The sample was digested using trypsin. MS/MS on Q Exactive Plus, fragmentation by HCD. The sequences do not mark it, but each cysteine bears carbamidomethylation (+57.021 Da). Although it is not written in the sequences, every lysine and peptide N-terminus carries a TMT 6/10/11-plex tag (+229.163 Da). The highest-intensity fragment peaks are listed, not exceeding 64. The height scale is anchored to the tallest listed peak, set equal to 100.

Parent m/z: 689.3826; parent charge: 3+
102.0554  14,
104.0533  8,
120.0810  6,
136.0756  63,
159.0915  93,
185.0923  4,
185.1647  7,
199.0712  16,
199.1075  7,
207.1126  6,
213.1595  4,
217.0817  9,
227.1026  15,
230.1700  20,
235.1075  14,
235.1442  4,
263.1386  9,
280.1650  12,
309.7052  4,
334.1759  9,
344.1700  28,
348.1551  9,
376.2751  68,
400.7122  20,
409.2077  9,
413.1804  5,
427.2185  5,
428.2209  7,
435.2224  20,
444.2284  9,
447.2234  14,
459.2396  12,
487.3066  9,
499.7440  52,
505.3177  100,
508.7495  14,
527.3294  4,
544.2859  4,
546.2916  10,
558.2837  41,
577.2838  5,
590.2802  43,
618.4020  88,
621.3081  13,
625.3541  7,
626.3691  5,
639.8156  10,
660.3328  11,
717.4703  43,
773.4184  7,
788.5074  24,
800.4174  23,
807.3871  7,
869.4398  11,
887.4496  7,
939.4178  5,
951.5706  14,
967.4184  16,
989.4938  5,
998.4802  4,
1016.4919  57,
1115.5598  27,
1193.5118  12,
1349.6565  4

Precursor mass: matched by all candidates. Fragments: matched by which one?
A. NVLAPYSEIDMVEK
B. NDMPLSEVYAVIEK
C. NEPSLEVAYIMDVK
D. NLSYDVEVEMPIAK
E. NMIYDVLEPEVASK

It's B: NDMPLSEVYAVIEK.

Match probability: 99%
Explained peaks: 376.28 is y1, 505.32 is y2, 618.40 is y3, 309.71 is y3++, 717.47 is y4, 788.51 is y5, 951.57 is y6, 459.24 is b2, 590.28 is b3, 800.42 is b5, 887.45 is b6, 1016.49 is b7, 1115.56 is b8, 1349.66 is b10, 487.31 is y2-H2O, 869.44 is b6-H2O, 998.48 is b7-H2O, 185.16 is VI-CO internal, 199.07 is SE-H2O internal, 207.11 is YA-CO internal, 213.16 is VI internal, 217.08 is SE internal, 235.11 is YA internal, 235.14 is VY-CO internal, 263.14 is VY internal, 334.18 is VYA internal, 427.22 is PLSE internal, 102.06 is immonium E, 104.05 is immonium M, 136.08 is immonium Y, 230.17 is intact tag